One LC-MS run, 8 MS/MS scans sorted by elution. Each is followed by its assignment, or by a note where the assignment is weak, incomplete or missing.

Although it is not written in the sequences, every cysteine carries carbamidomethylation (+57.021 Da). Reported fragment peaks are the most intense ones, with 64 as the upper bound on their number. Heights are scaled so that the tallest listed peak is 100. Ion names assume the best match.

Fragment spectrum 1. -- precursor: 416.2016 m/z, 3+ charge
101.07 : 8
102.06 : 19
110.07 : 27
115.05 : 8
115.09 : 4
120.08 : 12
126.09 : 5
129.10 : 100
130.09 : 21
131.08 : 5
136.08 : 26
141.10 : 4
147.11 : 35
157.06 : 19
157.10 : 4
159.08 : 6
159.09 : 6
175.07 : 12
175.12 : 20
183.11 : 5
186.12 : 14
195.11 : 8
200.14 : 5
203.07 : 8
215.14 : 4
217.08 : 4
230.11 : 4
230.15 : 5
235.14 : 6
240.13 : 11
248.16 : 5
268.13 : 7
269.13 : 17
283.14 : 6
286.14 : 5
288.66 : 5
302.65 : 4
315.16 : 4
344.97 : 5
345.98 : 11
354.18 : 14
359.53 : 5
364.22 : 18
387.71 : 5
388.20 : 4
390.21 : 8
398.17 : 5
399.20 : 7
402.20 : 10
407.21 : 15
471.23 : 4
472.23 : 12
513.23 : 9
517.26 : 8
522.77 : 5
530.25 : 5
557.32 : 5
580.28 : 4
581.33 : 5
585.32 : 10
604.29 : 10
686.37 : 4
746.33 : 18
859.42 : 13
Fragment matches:
m/z 147.11: y1 +K
m/z 315.16: y3 +D(-18.01)A
m/z 402.20: y4 +S
m/z 530.25: y5 +Q
m/z 746.33: y7 +SE
m/z 859.42: y8 +I
m/z 522.77: y10++ +GK
m/z 580.28: y11++ +D
m/z 203.07: b2 +SD
m/z 129.10: y1-H2O
m/z 130.09: y1-NH3
m/z 200.14: y2-H2O
m/z 513.23: y5-NH3
m/z 286.14: b6-NH3++
m/z 175.07: a2
m/z 101.07: immonium Q
m/z 102.06: immonium E
Top candidate: SDGKISEQSD(-18.01)AK (prob. 65%)

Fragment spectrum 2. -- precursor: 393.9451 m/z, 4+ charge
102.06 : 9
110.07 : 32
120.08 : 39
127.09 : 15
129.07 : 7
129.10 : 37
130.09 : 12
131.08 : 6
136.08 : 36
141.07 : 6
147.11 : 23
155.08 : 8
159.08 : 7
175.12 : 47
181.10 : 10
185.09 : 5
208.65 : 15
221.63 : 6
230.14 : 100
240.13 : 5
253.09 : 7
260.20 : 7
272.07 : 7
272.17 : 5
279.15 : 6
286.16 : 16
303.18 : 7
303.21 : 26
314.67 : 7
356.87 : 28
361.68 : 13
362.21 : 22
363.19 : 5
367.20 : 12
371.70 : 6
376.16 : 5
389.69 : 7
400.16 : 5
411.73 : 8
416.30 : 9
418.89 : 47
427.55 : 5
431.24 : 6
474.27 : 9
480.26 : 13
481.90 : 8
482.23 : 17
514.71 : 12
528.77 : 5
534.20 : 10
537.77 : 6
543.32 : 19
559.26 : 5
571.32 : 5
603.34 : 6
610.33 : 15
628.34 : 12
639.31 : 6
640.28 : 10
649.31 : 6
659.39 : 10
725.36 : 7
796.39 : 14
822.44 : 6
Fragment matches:
m/z 175.12: y1 +R
m/z 303.21: y2 +K
m/z 416.30: y3 +I
m/z 208.65: y3++
m/z 659.39: y5 +NE
m/z 822.44: y6 +Y
m/z 411.73: y6++
m/z 480.26: y7++ +H
m/z 537.77: y8++ +D
m/z 482.23: y11+++ +Q(-17.03)CV
m/z 240.13: b2 +KQ(-17.03)
m/z 400.16: b3 +C
m/z 376.16: b6++ +VDH
m/z 514.71: b8++ +YN
m/z 528.77: y8-H2O++
m/z 389.69: precursor-NH3++++
m/z 102.06: immonium E
m/z 110.07: immonium H
m/z 136.08: immonium Y
Top candidate: KQ(-17.03)CVDHYNEIKR (prob. 75%)

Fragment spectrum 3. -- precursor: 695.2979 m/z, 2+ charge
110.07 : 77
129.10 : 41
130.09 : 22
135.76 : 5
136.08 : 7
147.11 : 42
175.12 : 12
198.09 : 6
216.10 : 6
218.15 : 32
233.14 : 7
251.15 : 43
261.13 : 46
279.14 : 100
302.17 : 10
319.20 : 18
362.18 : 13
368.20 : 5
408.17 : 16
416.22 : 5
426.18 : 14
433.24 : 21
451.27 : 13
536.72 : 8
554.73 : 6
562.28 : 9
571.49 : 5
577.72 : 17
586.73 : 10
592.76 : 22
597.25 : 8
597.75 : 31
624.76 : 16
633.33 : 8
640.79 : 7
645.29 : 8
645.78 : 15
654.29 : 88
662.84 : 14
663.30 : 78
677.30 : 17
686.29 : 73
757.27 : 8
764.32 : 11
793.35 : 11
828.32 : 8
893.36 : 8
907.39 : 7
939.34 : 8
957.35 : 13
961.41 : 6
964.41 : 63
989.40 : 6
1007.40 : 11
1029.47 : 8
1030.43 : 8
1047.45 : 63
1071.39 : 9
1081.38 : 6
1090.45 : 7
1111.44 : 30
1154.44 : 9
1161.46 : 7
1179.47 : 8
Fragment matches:
m/z 147.11: y1 +K
m/z 218.15: y2 +A
m/z 319.20: y3 +T
m/z 433.24: y4 +N
m/z 562.28: y5 +E
m/z 633.33: y6 +A
m/z 793.35: y7 +C
m/z 907.39: y8 +N
m/z 964.41: y9 +G
m/z 1111.44: y10 +M(+15.99)
m/z 624.76: y11++ +H
m/z 279.14: b2 +(+27.99)-IH
m/z 426.18: b3 +M(+15.99)
m/z 597.25: b5 +GN
m/z 757.27: b6 +C
m/z 828.32: b7 +A
m/z 957.35: b8 +E
m/z 1071.39: b9 +N
m/z 586.73: b10++ +T
m/z 129.10: y1-H2O
m/z 130.09: y1-NH3
m/z 302.17: y3-NH3
m/z 416.22: y4-NH3
m/z 1047.45: y10-CH4SO
m/z 592.76: y11-CH4SO++
m/z 261.13: b2-H2O
m/z 362.18: b3-CH4SO
m/z 408.17: b3-H2O
m/z 764.32: b7-CH4SO
m/z 939.34: b8-H2O
m/z 1007.40: b9-CH4SO
m/z 1154.44: b10-H2O
m/z 577.72: b10-H2O++
m/z 251.15: a2
m/z 663.30: precursor-CH4SO++
m/z 686.29: precursor-H2O++
m/z 198.09: int NT-H2O
m/z 216.10: int NT
m/z 110.07: immonium H
Top candidate: (+27.99)-IHM(+15.99)GNCAENTAK (prob. 90%)
Share of listed intensity explained: 76%
Bond coverage: 11 of 11
Order not fixed by the main ion series: none

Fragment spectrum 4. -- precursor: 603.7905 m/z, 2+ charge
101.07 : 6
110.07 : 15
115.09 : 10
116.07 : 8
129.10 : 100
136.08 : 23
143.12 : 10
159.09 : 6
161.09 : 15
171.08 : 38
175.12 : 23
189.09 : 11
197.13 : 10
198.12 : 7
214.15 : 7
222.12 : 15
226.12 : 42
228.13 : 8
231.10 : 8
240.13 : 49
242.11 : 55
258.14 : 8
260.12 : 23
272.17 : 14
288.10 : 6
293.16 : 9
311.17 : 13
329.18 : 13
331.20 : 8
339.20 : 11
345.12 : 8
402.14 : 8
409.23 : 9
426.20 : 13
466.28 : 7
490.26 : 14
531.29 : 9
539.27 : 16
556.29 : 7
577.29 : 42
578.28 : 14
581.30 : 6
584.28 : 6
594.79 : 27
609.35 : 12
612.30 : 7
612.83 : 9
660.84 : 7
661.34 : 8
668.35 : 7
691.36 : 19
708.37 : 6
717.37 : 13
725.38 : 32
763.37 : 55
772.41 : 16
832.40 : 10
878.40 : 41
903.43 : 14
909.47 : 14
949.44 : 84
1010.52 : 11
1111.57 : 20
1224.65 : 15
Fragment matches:
m/z 175.12: y1 +R
m/z 490.26: y4 +SLS(+27.99)
m/z 577.29: y5 +S
m/z 763.37: y6 +W
m/z 878.40: y7 +D
m/z 949.44: y8 +A
m/z 539.27: y9++ +K
m/z 258.14: b2 +EK
m/z 329.18: b3 +A
m/z 240.13: b2-H2O
m/z 311.17: b3-H2O
m/z 426.20: b4-H2O
m/z 594.79: precursor-H2O++
m/z 159.09: immonium W
Top candidate: EKADWSSLS(+27.99)R (prob. 45%); EKADWSS(+27.99)LSR (prob. 45%)
Positional isomers that this scan does not fully resolve.

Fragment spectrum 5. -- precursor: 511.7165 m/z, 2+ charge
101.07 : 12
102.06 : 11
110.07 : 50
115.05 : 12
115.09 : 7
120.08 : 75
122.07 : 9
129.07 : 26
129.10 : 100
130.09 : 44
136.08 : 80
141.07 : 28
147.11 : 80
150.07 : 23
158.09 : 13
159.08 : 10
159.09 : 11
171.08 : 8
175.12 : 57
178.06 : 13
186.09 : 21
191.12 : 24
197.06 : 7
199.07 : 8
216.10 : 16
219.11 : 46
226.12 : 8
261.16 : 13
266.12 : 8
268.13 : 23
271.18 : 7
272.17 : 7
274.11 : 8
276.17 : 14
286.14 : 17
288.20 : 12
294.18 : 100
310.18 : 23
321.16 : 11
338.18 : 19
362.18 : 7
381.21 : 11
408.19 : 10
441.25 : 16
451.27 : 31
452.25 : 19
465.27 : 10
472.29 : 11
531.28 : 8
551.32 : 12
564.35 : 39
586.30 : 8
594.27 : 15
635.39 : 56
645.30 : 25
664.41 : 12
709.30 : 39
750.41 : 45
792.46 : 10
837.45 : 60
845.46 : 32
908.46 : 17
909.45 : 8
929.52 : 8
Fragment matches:
m/z 147.11: y1 +K
m/z 261.16: y2 +N
m/z 408.19: y3 +M(+15.99)
m/z 594.27: y4 +W
m/z 709.30: y5 +D
m/z 129.10: y1-H2O
m/z 130.09: y1-NH3
m/z 645.30: y5-CH4SO
m/z 197.06: b2-H2O
m/z 286.14: a3
m/z 102.06: immonium E
m/z 159.09: immonium W
Top candidate: (+27.99)-EGVDWM(+15.99)NK (prob. 75%)

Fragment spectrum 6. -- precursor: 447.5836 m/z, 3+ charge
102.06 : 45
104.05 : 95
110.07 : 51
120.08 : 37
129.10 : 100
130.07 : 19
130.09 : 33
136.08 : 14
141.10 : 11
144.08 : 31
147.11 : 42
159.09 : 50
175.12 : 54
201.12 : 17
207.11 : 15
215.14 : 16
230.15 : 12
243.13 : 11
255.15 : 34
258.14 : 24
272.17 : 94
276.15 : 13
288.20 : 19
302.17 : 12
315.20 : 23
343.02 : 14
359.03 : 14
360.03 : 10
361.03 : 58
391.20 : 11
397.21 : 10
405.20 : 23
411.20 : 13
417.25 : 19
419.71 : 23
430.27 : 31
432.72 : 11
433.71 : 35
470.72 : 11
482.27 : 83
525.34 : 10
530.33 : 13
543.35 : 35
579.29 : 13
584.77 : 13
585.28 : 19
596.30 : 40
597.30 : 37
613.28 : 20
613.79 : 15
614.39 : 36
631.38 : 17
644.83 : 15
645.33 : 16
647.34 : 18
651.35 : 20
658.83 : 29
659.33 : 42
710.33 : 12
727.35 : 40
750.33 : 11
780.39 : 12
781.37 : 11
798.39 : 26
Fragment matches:
m/z 175.12: y1 +R
m/z 272.17: y2 +P
m/z 727.35: y6
m/z 798.39: y7 +A
m/z 230.15: b2 +KT
m/z 430.27: b4 +TV
m/z 543.35: b5 +L
m/z 614.39: b6 +A
m/z 255.15: y2-NH3
m/z 482.27: y4-NH3
m/z 579.29: y5-NH3
m/z 710.33: y6-NH3
m/z 780.39: y7-H2O
m/z 781.37: y7-NH3
m/z 525.34: b5-H2O
m/z 104.05: immonium M
Top candidate: KTTVLAMD(-18.01)QVPR (prob. 90%)
Share of listed intensity explained: 34%
Bond coverage: 6 of 11
Order not fixed by the main ion series: K1-T2, T3-V4, M7-V10

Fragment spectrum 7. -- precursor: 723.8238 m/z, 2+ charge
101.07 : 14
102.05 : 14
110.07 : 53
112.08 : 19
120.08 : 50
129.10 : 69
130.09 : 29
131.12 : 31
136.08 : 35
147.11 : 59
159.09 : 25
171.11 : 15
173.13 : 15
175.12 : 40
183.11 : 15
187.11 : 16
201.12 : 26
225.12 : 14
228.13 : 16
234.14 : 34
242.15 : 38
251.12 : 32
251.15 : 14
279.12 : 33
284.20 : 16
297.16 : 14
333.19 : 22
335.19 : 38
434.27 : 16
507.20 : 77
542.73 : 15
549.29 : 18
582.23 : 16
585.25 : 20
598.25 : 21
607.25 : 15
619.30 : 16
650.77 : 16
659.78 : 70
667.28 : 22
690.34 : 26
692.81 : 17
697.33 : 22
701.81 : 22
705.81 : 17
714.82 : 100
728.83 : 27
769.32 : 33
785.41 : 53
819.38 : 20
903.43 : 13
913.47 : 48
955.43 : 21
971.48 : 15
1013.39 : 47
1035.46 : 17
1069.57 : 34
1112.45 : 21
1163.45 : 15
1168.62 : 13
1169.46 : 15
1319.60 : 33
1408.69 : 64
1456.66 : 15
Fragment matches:
m/z 147.11: y1 +K
m/z 234.14: y2 +S
m/z 335.19: y3 +T
m/z 434.27: y4 +V
m/z 549.29: y5 +D
m/z 1163.45: y10
m/z 582.23: y10++
m/z 667.28: y12++ +GI
m/z 171.11: b2 +IG
m/z 284.20: b3 +I
m/z 769.32: b7
m/z 1013.39: b9 +ED
m/z 1112.45: b10 +V
m/z 129.10: y1-H2O
m/z 130.09: y1-NH3
m/z 714.82: precursor-H2O++
m/z 101.07: immonium Q
m/z 102.05: immonium E
m/z 120.08: immonium F
Top candidate: IGIFGQDEDVTSK and a calcium ion in place of two protons (+37.947 Da), position not fixed by the fragments (prob. 90%)

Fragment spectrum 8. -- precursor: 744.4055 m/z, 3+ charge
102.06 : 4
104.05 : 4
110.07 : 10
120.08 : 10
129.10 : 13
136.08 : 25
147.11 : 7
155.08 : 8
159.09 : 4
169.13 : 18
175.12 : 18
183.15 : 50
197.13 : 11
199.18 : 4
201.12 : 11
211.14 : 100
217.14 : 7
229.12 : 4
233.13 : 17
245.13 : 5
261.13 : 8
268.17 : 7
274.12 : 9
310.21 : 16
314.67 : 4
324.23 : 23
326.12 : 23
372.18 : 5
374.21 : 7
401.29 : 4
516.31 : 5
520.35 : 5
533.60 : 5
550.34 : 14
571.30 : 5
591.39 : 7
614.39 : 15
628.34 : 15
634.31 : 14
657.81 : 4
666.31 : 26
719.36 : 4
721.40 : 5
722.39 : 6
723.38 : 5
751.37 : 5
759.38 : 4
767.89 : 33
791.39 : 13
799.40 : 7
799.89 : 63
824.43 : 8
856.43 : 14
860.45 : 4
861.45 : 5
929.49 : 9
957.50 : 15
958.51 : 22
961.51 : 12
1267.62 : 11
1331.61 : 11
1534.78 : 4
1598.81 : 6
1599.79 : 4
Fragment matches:
m/z 175.12: y1 +R
m/z 550.34: y4 +YIV
m/z 721.40: y6 +GN
m/z 1331.61: y11
m/z 666.31: y11++
m/z 799.89: y14++ +PGL
m/z 856.43: y15++ +L
m/z 961.51: y17++ +PI
m/z 211.14: b2 +IP
m/z 310.21: b3 +V
m/z 520.35: b5 +PI
m/z 1267.62: y11-CH4SO
m/z 634.31: y11-CH4SO++
m/z 1534.78: y14-CH4SO
m/z 767.89: y14-CH4SO++
m/z 824.43: y15-CH4SO++
m/z 183.15: a2
m/z 155.08: int PG
m/z 169.13: int PV-CO
m/z 197.13: int PV
m/z 268.17: int LPG
m/z 324.23: int PIL
m/z 591.39: int PILPGL
m/z 104.05: immonium M
m/z 110.07: immonium H
m/z 136.08: immonium Y
Top candidate: IPVPILPGLPM(+15.99)N(+0.98)NHGNYIVR (prob. 35%); IPVPILPGLPM(+15.99)NN(+0.98)HGNYIVR (prob. 25%); IPVPILPGLPM(+15.99)NNHGN(+0.98)YIVR (prob. 25%)
Positional isomers that this scan does not fully resolve.

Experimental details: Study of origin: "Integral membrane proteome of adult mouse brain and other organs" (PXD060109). Sample source (organism): Mus musculus. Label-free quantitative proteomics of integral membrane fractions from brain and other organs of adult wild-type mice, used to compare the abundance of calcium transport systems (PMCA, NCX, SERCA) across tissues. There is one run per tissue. Proteins were cut into peptides with trypsin.